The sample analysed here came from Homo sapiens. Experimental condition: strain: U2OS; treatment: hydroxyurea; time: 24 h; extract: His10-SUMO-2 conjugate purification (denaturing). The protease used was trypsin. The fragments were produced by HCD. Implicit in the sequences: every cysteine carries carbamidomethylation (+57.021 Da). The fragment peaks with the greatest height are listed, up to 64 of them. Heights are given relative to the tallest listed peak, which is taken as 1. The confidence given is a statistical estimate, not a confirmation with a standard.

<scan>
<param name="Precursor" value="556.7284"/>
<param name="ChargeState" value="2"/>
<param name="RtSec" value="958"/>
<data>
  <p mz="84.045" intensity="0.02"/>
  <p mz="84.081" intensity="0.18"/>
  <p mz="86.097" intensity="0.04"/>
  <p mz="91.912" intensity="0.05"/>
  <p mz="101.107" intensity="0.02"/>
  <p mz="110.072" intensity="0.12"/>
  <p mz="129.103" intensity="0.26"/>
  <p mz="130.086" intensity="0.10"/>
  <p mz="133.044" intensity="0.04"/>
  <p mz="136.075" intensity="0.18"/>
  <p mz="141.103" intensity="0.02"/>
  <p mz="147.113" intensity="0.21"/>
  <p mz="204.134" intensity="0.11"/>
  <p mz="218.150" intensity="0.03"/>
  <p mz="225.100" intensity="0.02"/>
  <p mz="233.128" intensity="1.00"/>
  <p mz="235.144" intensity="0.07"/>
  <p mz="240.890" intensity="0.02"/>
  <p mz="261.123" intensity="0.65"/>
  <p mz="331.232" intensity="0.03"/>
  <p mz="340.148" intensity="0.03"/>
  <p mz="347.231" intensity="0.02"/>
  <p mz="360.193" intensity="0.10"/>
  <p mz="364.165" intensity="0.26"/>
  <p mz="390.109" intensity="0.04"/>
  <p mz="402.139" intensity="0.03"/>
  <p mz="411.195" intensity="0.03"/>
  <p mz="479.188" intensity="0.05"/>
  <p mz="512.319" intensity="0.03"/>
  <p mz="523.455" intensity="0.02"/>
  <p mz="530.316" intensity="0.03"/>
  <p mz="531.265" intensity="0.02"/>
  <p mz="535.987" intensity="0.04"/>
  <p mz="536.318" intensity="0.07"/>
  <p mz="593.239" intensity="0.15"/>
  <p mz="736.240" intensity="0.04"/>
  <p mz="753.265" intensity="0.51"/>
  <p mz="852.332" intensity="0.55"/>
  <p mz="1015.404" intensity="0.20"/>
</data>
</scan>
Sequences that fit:
1. PYVCNDCGK (prob. 99%)
Mods: only the fixed ones | Formula: C45H69N13O16S2 | Monoisotopic mass: 1111.4427 Da | Error: -0.4 ppm | Bond coverage: 8 of 8
Annotated peaks: 84.081 [immonium K-NH3], 101.107 [immonium K], 129.103 [y1-H2O], 130.086 [y1-NH3], 133.044 [immonium C(cam)], 136.075 [immonium Y], 147.113 [y1], 204.134 [y2], 233.128 [a2], 261.123 [b2], 360.193 [b3], 364.165 [y3], 390.109 [int CND], 479.188 [y4], 593.239 [y5], 736.240 [y6-NH3], 753.265 [y6], 852.332 [y7], 1015.404 [y8]